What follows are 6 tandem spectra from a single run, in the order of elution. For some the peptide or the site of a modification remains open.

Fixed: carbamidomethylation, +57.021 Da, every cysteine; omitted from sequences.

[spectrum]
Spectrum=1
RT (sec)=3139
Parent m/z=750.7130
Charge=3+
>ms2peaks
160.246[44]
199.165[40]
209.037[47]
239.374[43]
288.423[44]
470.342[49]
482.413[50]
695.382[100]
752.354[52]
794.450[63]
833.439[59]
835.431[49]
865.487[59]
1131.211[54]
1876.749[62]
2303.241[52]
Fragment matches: b7 = 695.38, b8 = 794.45, b9 = 865.49
Candidate peptides:
* LRPAADAVATTSGAASGPVSFM(ox)R via the M+1 peak - 60%

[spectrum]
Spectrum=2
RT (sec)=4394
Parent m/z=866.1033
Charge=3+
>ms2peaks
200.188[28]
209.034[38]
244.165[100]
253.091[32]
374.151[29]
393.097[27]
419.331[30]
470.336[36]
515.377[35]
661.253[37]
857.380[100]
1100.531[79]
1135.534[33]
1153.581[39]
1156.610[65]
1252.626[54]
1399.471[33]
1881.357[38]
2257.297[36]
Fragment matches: y2 = 244.17, y10 = 1100.53, b11 = 1153.58, b12 = 1252.63
Candidate peptides:
* VTWPHGGFGTIVIEPVGSTYHDPK via the M+2 peak - 60%

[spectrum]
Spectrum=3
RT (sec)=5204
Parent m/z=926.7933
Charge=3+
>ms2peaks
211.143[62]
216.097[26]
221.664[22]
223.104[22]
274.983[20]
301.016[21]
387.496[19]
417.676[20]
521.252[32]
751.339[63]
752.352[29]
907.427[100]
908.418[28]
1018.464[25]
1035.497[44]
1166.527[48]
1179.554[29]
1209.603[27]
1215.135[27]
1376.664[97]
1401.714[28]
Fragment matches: PL internal = 211.14, SQ internal = 216.10, y5 = 521.25, y7 = 751.34, y9 = 907.43, y10-NH3 = 1018.46, y11 = 1166.53, y13 = 1376.66
Candidate peptides:
* KTGQWLLTGSQEAPLMQGVTESMAGR via the M+2 peak - 50%

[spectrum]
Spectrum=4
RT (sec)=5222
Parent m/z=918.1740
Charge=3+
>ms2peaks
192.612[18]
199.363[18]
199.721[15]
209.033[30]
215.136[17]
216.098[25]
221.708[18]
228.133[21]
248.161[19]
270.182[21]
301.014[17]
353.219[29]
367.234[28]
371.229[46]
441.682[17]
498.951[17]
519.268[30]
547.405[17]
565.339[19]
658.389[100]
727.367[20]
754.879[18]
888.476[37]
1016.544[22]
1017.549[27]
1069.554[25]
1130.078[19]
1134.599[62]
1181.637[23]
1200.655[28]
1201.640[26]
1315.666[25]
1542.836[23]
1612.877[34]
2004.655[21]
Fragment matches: TL internal = 215.14, b3 = 270.18, b4-H2O = 353.22, b4 = 371.23, PNVAH internal = 519.27, y6 = 658.39, y8 = 888.48, y9 = 1016.54, y9 isotope = 1017.55, y21 2+ = 1134.60, y11 = 1200.66, y12 = 1315.67, y15 = 1612.88
Candidate peptides:
* AVVTLPNVAHHAILDALQTEPSVSLR via the M+1 peak - 90%

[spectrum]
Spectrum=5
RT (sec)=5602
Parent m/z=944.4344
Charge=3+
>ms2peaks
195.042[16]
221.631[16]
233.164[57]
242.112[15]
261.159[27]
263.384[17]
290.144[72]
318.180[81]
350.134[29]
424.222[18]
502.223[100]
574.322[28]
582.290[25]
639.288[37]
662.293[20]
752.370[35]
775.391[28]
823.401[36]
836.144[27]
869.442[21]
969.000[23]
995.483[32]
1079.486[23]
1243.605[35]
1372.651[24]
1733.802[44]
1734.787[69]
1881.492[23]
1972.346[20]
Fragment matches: a2 = 233.16, PGS internal = 242.11, b2 = 261.16, y2 = 290.14, b3 = 318.18, GYE internal = 350.13, y4 = 502.22, y5 = 639.29, y6 = 752.37, y7 = 823.40, y9 = 995.48, b10-H2O = 1079.49, y11 = 1243.61, y12 = 1372.65, y15 = 1733.80
Candidate peptides:
* IFGYEPGSVM(ox)PTYETFTAALHPDDR via the M+1 peak - 85%
* IFGYEP(ox)GSVMPTYETFTAALHPDDR via the M+1 peak - 5%

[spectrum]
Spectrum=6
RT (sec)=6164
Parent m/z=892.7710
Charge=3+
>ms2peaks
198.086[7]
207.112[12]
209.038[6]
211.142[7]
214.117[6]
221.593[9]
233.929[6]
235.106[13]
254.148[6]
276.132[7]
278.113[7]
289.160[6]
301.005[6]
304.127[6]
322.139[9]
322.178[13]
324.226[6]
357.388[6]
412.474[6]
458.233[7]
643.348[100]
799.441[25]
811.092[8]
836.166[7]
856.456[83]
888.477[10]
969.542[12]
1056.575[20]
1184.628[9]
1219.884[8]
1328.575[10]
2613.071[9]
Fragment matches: a2 = 207.11, NV internal = 214.12, b2 = 235.11, GVP internal = 254.15, FQ internal = 276.13, NY internal = 278.11, b3-H2O = 304.13, b3 = 322.14, y6 2+ = 322.18, y4-NH3 = 458.23, y6 = 643.35, y8 = 799.44, y9 = 856.46, y10 = 969.54, y11 = 1056.58, y12 = 1184.63
Candidate peptides:
* YASLDAEM(ox)VANYFQSLGGVPASNVR via the M+1 peak - 85%
* YASLDAEM(ox)VAN(deam)YFQSLGGVPASNVR - 5%

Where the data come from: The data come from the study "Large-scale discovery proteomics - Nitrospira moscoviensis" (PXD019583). Organism of origin: Nitrospira moscoviensis. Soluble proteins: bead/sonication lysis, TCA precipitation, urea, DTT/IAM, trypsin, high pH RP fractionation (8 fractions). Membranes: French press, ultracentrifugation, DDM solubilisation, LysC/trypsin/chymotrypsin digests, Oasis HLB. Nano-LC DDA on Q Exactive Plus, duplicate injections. Recorded for this sample: run type: fraction series; strain: M-1; genome: NZ_CP011801.1; material: cells; medium: NOB mineral salts medium with nitrite; setting: membrane bioreactor, steady state; extract: soluble protein fraction, high pH reversed-phase fractionated; fraction: high pH fraction 7. Peptides were produced with trypsin as the protease.